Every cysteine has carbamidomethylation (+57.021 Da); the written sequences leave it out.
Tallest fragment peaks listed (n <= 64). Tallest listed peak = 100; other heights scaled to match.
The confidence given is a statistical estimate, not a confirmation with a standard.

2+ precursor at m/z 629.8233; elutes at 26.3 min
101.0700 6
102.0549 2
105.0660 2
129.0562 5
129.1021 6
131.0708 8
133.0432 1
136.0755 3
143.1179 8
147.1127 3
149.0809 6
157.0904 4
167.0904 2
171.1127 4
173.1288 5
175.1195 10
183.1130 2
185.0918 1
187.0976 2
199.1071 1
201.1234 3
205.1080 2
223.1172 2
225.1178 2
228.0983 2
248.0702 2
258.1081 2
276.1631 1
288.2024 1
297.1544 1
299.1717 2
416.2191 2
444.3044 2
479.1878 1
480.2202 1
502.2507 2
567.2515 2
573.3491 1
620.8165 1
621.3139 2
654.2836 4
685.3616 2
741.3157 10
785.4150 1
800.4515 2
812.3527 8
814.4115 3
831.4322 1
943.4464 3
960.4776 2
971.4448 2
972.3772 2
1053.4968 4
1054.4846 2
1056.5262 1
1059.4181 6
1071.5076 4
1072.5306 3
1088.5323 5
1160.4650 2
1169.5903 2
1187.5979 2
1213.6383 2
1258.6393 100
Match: AVQEEEERIR
Conf.: 0.99
Not ruled out: -
Molecular formula: C51H87N17O20 | Calculated monoisotopic mass: 1257.6313 Da | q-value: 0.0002 | Protein: CRM domain-containing protein (LOC112290331, A0A2K1JMB7) | Position in protein: 636-645 | Order taken from the database: none
Explained peaks: 101.0700 is Q immonium, 102.0549 is E immonium, 143.1179 is a2, 171.1127 is b2, 175.1195 is y1, 288.2024 is y2, 299.1717 is b3, 416.2191 is y6^2, 444.3044 is y3, 573.3491 is y4, 620.8165 is prec-H2O^2, 621.3139 is prec-NH3^2, 685.3616 is y5-NH3, 814.4115 is y6-NH3, 831.4322 is y6, 943.4464 is y7-NH3, 960.4776 is y7, 971.4448 is b8, 1071.5076 is y8-NH3, 1088.5323 is y8, 1169.5903 is y9-H2O, 1187.5979 is y9, 1258.6393 is prec

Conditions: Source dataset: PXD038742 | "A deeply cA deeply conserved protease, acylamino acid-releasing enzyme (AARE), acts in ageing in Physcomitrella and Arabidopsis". Recorded for this sample: organism: Physcomitrella patens. Cleavage enzyme: trypsin. The mass spectrometer used for acquisition was Q Exactive.